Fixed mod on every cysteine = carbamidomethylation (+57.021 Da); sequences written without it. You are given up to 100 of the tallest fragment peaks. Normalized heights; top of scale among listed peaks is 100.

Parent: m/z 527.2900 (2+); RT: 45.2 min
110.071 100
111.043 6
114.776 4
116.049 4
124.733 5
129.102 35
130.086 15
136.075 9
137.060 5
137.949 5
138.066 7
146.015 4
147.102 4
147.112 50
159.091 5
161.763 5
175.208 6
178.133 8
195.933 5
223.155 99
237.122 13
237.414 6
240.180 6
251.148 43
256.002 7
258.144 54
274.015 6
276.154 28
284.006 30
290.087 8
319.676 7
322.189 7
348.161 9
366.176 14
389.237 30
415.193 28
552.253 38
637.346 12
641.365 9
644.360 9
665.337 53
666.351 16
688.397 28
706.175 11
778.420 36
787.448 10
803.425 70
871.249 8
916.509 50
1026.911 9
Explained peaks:
147.11 → y1+ +K
276.15 → y2+ +E
389.24 → y3+ +L
688.40 → y5+ +WL
803.43 → y6+ +D
916.51 → y7+ +I
251.15 → b2+ +HI
366.18 → b3+ +D
552.25 → b4+ +W
665.34 → b5+ +L
778.42 → b6+ +L
129.10 → y1-H2O+
130.09 → y1-NH3+
258.14 → y2-H2O+
348.16 → b3-H2O+
223.16 → a2+
637.35 → a5+
415.19 → internal IDW
110.07 → imm(H)
159.09 → imm(W)
Suggested sequence: HIDWLLEK [99%]
Modifications: none; Formula: C50H76N12O13; Calculated mass: 1052.5655 Da; Cleavages seen: 7 of 7; Organism: Homo sapiens; Observed mass: 1052.565 Da; Residues the ladder does not order: none

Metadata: Biological source: Homo sapiens. Fragmentation technique: HCD.